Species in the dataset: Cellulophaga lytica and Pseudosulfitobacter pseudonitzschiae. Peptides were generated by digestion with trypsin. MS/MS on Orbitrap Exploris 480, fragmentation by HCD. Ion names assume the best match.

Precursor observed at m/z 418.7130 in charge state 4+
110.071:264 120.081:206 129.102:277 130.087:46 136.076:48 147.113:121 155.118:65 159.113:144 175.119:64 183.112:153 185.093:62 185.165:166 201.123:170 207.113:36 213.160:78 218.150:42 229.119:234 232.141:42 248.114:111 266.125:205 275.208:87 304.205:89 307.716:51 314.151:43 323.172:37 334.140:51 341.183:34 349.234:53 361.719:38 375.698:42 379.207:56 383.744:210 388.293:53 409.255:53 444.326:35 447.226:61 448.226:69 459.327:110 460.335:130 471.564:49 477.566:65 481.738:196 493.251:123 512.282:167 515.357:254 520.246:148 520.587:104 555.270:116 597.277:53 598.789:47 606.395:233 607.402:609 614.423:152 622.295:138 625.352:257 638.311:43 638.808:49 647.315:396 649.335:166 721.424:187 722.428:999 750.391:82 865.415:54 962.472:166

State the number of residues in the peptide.
The peptide has 15 residues.

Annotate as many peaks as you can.
| m/z | ion |
|---|---|
| 110.071 | imm. H |
| 120.081 | imm. F |
| 175.119 | y1 |
| 232.141 | y2 |
| 266.125 | GAH internal |
| 341.183 | PDK internal |
| 375.698 | y6²⁺ |
| 379.207 | b4 |
| 477.566 | y12³⁺ |
| 481.738 | y8²⁺ |
| 493.251 | y4 |
| 520.246 | y14³⁺ |
| 555.270 | y9²⁺ |
| 598.789 | y10²⁺ |
| 622.295 | y5 |
| 638.311 | b12-H2O²⁺ |
| 638.808 | b12-NH3²⁺ |
| 647.315 | b12²⁺ |
| 750.391 | y6 |
| 865.415 | y7 |
| 962.472 | y8 |

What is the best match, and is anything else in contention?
{"IGAHPSFPDKENFGR": 0.99}

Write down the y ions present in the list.
y1, y2, y4, y5, y6, y7, y8, y9, y10, y12 and y14.

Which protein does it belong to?
LamB/YcsF family protein (Celly_3011, F0RCU6, Cellulophaga lytica), residues 57 to 71.

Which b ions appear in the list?
b4 and b12.